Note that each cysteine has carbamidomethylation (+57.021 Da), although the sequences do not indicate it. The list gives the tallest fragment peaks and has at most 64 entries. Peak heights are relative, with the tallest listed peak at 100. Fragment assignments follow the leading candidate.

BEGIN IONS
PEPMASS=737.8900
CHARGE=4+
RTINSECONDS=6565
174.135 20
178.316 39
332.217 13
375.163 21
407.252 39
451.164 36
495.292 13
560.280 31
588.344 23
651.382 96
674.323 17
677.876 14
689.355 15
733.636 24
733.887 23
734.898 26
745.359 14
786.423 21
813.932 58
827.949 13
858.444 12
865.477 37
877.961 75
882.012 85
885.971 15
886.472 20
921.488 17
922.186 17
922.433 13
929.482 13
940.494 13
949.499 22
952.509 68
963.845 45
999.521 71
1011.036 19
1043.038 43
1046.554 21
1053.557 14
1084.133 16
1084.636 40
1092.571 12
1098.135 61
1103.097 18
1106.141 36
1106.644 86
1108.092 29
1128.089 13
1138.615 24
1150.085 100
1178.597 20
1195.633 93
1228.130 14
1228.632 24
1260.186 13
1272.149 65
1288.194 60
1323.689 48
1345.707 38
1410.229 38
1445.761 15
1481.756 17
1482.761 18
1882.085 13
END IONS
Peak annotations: {"y16^2": 786.423, "y18^2": 885.971, "y19^2": 921.488, "z3": 375.163, "z5": 560.280, "z6": 674.323, "z7": 745.359, "z8": 858.444, "z9": 929.482, "z14^2": 677.876, "z15^2": 734.898, "z17^2": 813.932, "z18^2": 877.961, "z21^2": 999.521, "z22^2": 1043.038, "z23^2": 1092.571, "z24^2": 1150.085, "z26^2": 1228.130, "b12": 1178.597, "b14^2": 689.355, "c4": 495.292, "c6": 651.382, "c8": 865.477, "c9": 952.509, "c10": 1053.557, "c12": 1195.633, "c13": 1323.689, "c15": 1481.756, "c21^2": 1011.036, "c22^2": 1046.554, "c23^2": 1103.097, "c24^2": 1138.615, "c27^2": 1288.194, "c28^2": 1345.707, "c29^2": 1410.229, "c29^3": 940.494, "c3-H": 407.252, "prec-NH3^4": 733.636, "prec-NH3^4 M+1": 733.887, "y18^2 M+1": 886.472, "z26^2 M+1": 1228.632, "c15 M+1": 1482.761}
Peptide candidates:
  YKVSVGDVSTAAQASNAVLAAAIANKGDEK (99%)
Modified residues: none | Elemental formula: C126H210N36O45 | Error: +2.0 ppm | Matched intensity: 66% | Backbone bonds with an ion: 20 of 29 | Order not fixed by the main ion series: Y1-S4, V5-G6, A17-A21, K26-G27

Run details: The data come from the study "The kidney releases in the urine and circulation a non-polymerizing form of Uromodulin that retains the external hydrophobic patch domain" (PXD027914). Sample details: organism: Homo sapiens; method: Orbitrap Fusion Lumos, trypsin digest, EThcD. enzyme=trypsin. Which fragmentation method? EThcD.